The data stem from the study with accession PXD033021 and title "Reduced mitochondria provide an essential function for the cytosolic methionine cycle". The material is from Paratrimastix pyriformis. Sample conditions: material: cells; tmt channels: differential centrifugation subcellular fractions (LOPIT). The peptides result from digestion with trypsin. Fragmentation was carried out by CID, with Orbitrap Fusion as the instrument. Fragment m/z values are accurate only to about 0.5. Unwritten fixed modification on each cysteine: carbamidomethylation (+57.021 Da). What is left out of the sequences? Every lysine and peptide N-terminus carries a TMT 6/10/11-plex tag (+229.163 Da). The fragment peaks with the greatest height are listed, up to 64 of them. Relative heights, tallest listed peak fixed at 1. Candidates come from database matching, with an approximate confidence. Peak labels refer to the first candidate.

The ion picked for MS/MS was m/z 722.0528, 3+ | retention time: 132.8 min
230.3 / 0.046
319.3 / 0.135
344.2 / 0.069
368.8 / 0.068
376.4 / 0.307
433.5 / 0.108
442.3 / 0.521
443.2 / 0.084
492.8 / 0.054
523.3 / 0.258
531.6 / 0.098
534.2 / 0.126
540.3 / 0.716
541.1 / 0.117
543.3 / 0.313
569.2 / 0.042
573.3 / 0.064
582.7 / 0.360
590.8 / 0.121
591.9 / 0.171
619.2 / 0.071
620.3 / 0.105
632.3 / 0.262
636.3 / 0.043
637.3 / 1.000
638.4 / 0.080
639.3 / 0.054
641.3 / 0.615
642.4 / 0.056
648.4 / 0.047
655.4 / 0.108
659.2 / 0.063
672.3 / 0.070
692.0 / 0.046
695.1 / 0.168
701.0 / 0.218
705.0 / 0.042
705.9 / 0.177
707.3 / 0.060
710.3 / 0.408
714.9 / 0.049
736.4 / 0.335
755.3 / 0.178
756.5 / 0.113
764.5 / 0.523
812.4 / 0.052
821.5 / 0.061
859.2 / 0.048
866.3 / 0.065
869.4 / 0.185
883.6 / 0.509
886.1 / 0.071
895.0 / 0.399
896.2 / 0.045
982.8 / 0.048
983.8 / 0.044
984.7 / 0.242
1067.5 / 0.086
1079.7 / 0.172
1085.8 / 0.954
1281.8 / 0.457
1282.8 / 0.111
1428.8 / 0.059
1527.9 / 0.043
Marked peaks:
319.3	y(3)^2
368.8	y(4)^2
376.4	y(1)
442.3	y(5)^2
523.3	y(2)
534.2	b(7)-H2O^2
540.3	y(7)^2
543.3	b(7)^2
590.8	y(8)^2
591.9	b(8)^2
620.3	y(3)-NH3
632.3	b(9)-H2O^2
637.3	y(3)
638.4	y(3) 13C
641.3	b(9)^2
648.4	y(9)^2
705.0	y(10)^2
705.9	b(10)-H2O^2
714.9	b(10)^2
736.4	y(4)
755.3	b(11)-H2O^2
764.5	b(11)^2
812.4	b(12)-H2O^2
821.5	b(12)^2
869.4	b(5)
883.6	y(5)
886.1	b(13)-H2O^2
895.0	b(13)^2
982.8	y(6)
984.7	b(6)
1067.5	b(7)-H2O
1079.7	y(7)
1085.8	b(7)
1281.8	b(9)
1282.8	b(9) 13C
1428.8	b(10)
1527.9	b(11)
Assignment: YSEFLDTPVFVNM(+15.99)K (very strong)
Modified residues: oxidation on M13
Chemical formula: C95[13C]8H156N18[15N]2O28S
Error: +1.8 ppm
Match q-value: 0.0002
Protein's organism: Paratrimastix pyriformis
Precursor neutral mass: 2163.137 Da
Stretches of unproven order: Y1-F4